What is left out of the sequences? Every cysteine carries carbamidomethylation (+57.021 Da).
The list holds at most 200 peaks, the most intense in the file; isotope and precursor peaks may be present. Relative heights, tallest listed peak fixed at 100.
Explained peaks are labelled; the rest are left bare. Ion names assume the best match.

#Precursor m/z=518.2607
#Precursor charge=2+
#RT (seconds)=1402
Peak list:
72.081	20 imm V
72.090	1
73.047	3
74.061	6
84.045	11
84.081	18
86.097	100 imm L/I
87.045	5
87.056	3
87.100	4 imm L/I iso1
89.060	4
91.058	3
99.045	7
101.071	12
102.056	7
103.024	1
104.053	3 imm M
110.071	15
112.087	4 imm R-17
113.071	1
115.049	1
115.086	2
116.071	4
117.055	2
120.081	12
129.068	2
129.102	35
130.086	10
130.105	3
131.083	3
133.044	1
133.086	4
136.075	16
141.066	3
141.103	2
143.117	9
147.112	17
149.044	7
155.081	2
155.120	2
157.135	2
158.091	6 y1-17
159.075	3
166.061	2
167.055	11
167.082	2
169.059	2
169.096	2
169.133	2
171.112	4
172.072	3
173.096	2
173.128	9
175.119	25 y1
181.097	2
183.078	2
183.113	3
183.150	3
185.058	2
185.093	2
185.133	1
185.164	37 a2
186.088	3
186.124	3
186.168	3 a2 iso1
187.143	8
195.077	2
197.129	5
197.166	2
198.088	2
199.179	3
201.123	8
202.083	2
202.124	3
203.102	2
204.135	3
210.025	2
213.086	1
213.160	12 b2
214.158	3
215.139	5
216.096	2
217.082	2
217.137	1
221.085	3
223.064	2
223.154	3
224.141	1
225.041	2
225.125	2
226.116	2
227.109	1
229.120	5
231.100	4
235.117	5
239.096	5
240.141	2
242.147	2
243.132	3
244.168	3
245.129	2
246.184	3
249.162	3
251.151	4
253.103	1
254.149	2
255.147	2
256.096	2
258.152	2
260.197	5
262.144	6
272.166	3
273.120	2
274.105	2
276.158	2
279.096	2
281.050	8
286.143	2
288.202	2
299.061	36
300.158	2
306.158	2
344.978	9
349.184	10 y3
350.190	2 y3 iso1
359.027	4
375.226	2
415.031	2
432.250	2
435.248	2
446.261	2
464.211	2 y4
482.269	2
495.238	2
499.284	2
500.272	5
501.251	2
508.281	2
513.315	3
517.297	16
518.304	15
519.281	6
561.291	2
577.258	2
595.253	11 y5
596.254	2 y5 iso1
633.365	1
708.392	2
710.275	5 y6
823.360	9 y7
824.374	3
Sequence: LVLDMDSSR [99%]
Modified residues: none; Precursor error: +0.2 ppm; Matched intensity: 31%; Backbone bonds with an ion: 6 of 8; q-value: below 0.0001; Order taken from the database: L1-V2

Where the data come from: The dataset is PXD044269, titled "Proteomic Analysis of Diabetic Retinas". The sample was taken from Mus musculus. Sample conditions: strain: C57BL/6J; material: retina; extract: global proteome (no glycan enrichment). Cleaved with trypsin. MS/MS on LTQ Orbitrap Velos, fragmentation by HCD.